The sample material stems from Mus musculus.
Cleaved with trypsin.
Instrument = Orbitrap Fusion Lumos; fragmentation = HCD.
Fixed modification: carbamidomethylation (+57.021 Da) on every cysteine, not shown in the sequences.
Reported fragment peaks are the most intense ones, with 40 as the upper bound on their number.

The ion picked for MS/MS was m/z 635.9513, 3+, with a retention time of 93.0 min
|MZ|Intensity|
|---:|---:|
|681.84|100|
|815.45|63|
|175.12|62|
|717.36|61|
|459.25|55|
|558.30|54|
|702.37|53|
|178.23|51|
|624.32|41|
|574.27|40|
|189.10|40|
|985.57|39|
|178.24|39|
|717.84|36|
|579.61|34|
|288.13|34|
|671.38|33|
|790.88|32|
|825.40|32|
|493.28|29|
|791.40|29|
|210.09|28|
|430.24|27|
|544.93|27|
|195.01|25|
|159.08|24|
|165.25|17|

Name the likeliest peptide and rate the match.
ASS[+79.9663]FADMMGILKDFHR
How sure: 0.98
Close rivals: nothing close

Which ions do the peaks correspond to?
y11++ (681.84), y6+ (815.45), y1+ (175.12), y12++ (717.36), y3+ (459.25), y5+ (702.37), y10++ (624.32), y4+ (574.27), y8+ (985.57), y13++ (790.88), y14-H3PO4++ (825.40), y8++ (493.28), b2+ (159.08)

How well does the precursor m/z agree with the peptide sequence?
Calculated m/z 635.9511 implies an error of +0.3 ppm.

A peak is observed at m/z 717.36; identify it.
The signal at m/z 717.36 corresponds to y12++, namely the last 12 residues (ADMMGILKDFHR), charge 2+.